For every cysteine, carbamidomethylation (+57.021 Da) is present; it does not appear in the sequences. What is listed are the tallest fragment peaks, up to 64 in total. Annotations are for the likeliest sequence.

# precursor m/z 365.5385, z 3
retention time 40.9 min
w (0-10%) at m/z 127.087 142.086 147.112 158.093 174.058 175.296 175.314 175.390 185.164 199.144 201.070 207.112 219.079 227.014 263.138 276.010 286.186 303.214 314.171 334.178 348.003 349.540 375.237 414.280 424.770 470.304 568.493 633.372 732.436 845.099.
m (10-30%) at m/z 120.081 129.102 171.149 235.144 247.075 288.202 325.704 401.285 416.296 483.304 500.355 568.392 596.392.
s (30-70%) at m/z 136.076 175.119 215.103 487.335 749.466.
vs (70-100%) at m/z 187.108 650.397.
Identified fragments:
y1	175.119
y2	303.214
y3	416.296
y4	487.335
y5	650.397
y5^2	325.704
y6	749.466
y6^2	375.237
y7^2	424.770
b2	247.075
y1-17	158.093
y2-17	286.186
y4-17	470.304
y5-17	633.372
y6-17	732.436
a2	219.079
internal VV-28	171.149
internal DV-28	187.108
internal VV	199.144
internal DV	215.103
internal VY-28	235.144
internal VY	263.138
internal DVV	314.171
internal VYA	334.178
immonium Y	136.076
Peptide call: MDVVYALKR, 99%
PTMs: none
Calculated mass: 1093.5954 Da
Mass error: -1.6 ppm
Intensity explained: 72%
Cleavages seen: 7 of 8
Source protein: Histone H4 (H4C1, P62805)
Position in protein: 85-93
Peptide ends: one end was not made by the enzyme
Order not fixed by the main ion series: M1-D2

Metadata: Taxon: Homo sapiens. The proteins had been digested by trypsin. The instrument was Orbitrap Exploris 480, and the fragmentation method was HCD.